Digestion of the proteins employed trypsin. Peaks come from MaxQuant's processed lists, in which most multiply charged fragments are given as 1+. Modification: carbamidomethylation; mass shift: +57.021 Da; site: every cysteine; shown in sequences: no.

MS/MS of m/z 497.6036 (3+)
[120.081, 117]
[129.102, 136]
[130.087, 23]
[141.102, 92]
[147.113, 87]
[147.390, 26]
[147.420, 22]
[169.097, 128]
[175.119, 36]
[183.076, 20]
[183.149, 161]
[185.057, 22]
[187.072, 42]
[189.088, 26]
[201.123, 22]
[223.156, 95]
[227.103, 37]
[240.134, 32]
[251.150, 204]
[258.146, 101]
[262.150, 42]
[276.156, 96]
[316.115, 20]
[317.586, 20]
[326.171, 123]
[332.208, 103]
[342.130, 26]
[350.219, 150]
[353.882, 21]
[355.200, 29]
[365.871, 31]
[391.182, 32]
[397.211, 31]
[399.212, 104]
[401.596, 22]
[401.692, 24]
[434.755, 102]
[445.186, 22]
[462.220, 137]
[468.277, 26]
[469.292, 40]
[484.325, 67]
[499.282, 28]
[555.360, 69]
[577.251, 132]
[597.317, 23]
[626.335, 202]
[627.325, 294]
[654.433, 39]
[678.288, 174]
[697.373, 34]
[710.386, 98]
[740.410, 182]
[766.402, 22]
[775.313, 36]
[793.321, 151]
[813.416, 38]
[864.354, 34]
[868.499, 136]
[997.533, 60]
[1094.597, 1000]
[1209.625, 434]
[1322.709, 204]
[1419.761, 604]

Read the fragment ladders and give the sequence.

The 3+ precursor ion, m/z 497.6036, has neutral mass 1489.789 Da.

Reading from the C-terminal end, the y series starts at water plus a proton (19.018):
y1 175.119: +156.101 = R
y2 262.150: +87.031 = S
y3 399.212: +137.062 = H
y5 627.325: +228.113 = possibly D + L/I, or E + V, or M + P
y6 740.410: +113.085 = L/I
y7 868.499: +128.089 = K
y9 1094.597: +226.098 = possibly E + P
y10 1209.625: +115.028 = D
y11 1322.709: +113.084 = L/I
y12 1419.761: +97.052 = P
From: last y ion; to: whole peptide (MH+); difference: 71.04 = A

Reading the b ions from the N-terminus, with a proton (1.007) as the start:
b2 169.097: +168.090 = possibly A + P
b4 397.211: +228.114 = possibly D + L/I, or E + V

Combined: APLD{226.098}KL{228.113}HSR. These steps give only the mass of each gap. L stands for leucine or isoleucine, which have the same mass.

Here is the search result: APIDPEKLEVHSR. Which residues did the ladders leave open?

- PE: calculated 226.095, observed 226.098
- EV: calculated 228.111, observed 228.113
Calculated mass 1489.789 Da; observed 1489.789 Da.

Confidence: near certain, 99%
Peak labels:
a(2) 141.102
b(2) 169.097
y(1) 175.119
int(PE) 227.103
int(EK-H2O) 240.134
int(EK) 258.146
y(2) 262.150
int(PID) 326.171
int(DPE) 342.130
int(PEK) 355.200
b(4) 397.211
y(3) 399.212
y(7)²⁺ 434.755
y(8)²⁺ 499.282
y(5) 627.325
y(12)²⁺ 710.386
y(6) 740.410
y(7) 868.499
y(9) 1094.597
y(10) 1209.625
y(11) 1322.709
y(12) 1419.761